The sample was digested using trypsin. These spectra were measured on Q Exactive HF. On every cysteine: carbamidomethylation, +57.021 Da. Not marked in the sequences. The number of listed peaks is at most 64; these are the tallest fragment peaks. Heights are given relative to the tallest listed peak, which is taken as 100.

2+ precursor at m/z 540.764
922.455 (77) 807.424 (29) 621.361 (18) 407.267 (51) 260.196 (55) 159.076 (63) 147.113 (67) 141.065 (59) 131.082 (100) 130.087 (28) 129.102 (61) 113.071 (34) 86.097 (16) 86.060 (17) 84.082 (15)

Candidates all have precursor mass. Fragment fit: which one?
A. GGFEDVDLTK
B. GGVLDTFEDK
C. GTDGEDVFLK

Which one? C, GTDGEDVFLK. For the b and y ions, the match counts are 1 for A, 1 for B and 7 for C.

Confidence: 0.99
Assignments: K-17 immonium at 84.08; L/I immonium at 86.10; y1-18 at 129.10; y1-17 at 130.09; a2 at 131.08; b2-18 at 141.07; y1 at 147.11; b2 at 159.08; y2 at 260.20; y3 at 407.27; y5 at 621.36; y7 at 807.42; y8 at 922.46